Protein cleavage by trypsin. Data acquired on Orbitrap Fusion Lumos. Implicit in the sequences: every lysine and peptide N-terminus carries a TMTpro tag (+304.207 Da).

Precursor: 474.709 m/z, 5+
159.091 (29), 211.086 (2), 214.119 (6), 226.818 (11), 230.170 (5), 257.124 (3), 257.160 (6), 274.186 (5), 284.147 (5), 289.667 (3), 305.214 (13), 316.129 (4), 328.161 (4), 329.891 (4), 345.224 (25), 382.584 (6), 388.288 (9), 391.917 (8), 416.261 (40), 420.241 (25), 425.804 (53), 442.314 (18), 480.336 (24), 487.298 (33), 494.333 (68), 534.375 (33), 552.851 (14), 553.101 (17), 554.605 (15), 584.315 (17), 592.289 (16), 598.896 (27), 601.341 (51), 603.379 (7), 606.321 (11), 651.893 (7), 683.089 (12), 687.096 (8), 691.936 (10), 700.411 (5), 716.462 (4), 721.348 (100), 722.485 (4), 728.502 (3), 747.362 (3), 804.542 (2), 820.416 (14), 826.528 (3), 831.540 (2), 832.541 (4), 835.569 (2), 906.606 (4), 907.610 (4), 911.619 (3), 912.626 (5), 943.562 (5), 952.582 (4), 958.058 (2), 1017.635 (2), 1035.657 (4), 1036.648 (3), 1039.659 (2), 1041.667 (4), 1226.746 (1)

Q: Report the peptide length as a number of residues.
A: Residues: 9.

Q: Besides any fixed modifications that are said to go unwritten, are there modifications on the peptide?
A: The answer is no.

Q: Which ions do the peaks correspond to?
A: 442.314 [y_2++] | 534.375 [y_4++] | 598.896 [y_5++] | 691.936 [y_6++] | 425.804 [b_2++] | 494.333 [b_3++] | 329.891 [b_3+++] | 391.917 [b_4+++] | 651.893 [b_5++] | 159.091 [Imm-W] | 305.214 [tag ion]

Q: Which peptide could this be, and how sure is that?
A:
  LKHWEAIKK 0.90
Likely co-fragmented peptide: DWDVNAAAVR [z=3] - 274.186 [y_2] | 345.224 [y_3] | 416.261 [y_4] | 487.298 [y_5] | 601.341 [y_6] | 606.321 [b_2] | 700.411 [y_7] | 721.348 [b_3] | 820.416 [b_4]